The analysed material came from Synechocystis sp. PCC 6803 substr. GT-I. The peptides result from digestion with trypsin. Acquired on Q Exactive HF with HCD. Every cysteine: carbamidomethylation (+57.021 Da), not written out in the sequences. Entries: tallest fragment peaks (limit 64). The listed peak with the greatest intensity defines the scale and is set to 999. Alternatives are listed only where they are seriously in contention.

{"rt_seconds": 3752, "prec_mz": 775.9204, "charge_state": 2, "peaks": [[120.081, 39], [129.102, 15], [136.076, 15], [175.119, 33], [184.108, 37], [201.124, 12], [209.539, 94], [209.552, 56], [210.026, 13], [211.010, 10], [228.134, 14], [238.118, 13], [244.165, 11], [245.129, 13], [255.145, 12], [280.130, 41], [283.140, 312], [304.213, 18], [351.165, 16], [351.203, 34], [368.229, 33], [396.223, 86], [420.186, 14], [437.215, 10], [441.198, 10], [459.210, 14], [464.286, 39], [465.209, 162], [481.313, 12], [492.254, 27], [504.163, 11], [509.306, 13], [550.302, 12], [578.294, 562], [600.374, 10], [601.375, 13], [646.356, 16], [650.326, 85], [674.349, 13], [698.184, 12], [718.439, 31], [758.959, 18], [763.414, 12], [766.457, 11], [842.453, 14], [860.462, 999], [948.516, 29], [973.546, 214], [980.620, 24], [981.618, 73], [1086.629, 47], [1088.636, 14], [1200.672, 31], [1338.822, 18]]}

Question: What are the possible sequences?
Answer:
1. [Gln->pyro-Glu]-QAPANLLPIGTGPYR: very high

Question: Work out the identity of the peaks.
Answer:
175.119  y1
492.254  y4
650.326  y6
763.414  y7
860.462  y8
973.546  y9
1086.629  y10
1200.672  y11
280.130  b3
351.165  b4
465.209  b5
578.294  b6
842.453  y8-H2O
674.349  b7-NH3
437.215  a5
550.302  a6
228.134  internal NL
283.140  internal PAN
396.223  internal PANL
509.306  internal PANLL
136.076  Imm-Y

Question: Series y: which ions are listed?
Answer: y1, y4, y6, y7, y8, y9, y10 and y11.

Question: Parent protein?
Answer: Extracellular solute-binding protein (slr1740, P73732), residues 204 to 218.

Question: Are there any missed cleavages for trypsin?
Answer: There are none.

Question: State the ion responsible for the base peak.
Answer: m/z 860.462 corresponds to y8, i.e. the last 8 residues (PIGTGPYR), charge 1+.